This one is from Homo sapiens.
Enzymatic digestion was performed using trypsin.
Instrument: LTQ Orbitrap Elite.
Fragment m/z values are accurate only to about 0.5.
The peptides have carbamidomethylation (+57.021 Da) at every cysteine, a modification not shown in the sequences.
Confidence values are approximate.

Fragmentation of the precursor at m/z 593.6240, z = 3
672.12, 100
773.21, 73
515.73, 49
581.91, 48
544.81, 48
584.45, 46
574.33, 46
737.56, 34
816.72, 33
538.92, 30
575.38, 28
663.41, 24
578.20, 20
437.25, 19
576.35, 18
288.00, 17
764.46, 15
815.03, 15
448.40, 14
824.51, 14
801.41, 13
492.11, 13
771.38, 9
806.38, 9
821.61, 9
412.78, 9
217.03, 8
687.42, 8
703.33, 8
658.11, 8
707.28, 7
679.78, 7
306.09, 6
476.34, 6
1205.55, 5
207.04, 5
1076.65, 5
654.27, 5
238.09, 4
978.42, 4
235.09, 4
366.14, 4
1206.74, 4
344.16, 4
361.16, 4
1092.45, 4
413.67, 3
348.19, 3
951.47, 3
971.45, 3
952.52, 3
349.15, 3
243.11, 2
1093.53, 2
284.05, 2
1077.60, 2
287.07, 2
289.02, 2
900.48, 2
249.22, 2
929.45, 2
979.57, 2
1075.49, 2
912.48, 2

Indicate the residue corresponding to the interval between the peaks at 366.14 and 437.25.
Delta = 71.11; match: alanine (A) (residue mass 71.04).

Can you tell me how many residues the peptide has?
It contains 15 residues.

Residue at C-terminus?
It is lysine (K).

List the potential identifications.
FSAMHEFQNLHAQSK(+4.03)
Conf.: 0.99

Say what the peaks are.
a2 207.04 | b2-H2O 217.03 | b2 235.09 | y2 238.09 | b3 306.09 | y6²⁺ 344.16 | y3-H2O 348.19 | y3 366.14 | y4 437.25 | y11³⁺ or b11³⁺ 448.40 | y12³⁺ 492.11 | y13³⁺ 515.73 | y9²⁺ 538.92 | y14³⁺ 544.81 | y5 574.33 | y11²⁺ or b11²⁺ 672.12 | y6 687.42 | b6 703.33 | b12²⁺ 707.28 | y12²⁺ 737.56 | b13²⁺ 771.38 | y13²⁺ 773.21 | y7 801.41 | b14²⁺ 815.03 | y14²⁺ 816.72 | y8 929.45 | b8 978.42 | b8 isotope 979.57 | y9 1076.65 | y9 isotope 1077.60 | b9 1092.45 | b9 isotope 1093.53